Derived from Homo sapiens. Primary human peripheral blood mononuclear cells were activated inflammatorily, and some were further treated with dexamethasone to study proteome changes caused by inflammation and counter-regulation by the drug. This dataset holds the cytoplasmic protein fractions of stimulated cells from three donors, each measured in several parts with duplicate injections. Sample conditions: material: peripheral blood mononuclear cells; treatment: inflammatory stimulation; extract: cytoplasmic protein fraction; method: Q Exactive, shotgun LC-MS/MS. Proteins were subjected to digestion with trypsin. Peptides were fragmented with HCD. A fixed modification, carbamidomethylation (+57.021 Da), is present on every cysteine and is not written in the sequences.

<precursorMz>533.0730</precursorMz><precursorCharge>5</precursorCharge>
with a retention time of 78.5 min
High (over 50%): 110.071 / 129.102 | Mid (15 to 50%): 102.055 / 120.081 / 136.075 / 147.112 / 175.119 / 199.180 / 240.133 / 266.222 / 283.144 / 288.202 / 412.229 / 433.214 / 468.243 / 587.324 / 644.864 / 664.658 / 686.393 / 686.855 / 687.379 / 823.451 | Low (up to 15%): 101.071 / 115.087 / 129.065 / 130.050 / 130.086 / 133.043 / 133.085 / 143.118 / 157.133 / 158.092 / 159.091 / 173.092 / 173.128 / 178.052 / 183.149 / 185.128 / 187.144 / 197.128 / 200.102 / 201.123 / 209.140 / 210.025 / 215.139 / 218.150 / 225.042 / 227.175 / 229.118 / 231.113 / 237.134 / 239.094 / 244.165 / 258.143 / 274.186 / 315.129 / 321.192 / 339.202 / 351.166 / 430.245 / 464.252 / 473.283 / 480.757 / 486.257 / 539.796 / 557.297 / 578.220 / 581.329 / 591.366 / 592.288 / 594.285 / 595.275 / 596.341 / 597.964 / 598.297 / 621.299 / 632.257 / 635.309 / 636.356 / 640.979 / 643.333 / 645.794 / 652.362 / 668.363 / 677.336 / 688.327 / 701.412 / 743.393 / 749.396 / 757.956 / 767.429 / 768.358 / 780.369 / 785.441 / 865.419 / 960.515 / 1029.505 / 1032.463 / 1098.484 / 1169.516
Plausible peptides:
1) EKVELAAECCREILHHVNQAVR (confidence 0.99)
Calculated monoisotopic mass: 2660.3275 Da; Precursor mass error: +0.4 ppm; Intensity explained: 36%; Backbone bonds with an ion: 12 of 21; Protein match: Rho guanine nucleotide exchange factor 1 (ARHGEF1, Q92888); Neutral mass: 2660.329 Da; Residues the ladder does not order: E1-K2, V3-E4, L5-A6, C9-L14, Q19-A20
Peak annotations: 101.071 [immonium Q]; 102.055 [a1]; 110.071 [immonium H]; 133.043 [immonium C(cam)]; 158.092 [y1-NH3]; 175.119 [y1]; 240.133 [b2-H2O]; 258.143 [b2]; 274.186 [y2]; 339.202 [b3-H2O]; 412.229 [y7^2]; 468.243 [b4-H2O]; 473.283 [y4]; 480.757 [y8^2]; 486.257 [b4]; 581.329 [b5-H2O]; 587.324 [y5]; 597.964 [y14^3]; 598.297 [y14^3+i]; 640.979 [y15^3]; 652.362 [b6-H2O]; 664.658 [y16^3]; 686.393 [y6]; 823.451 [y7]; 960.515 [y8]; 1029.505 [b17-NH3^2]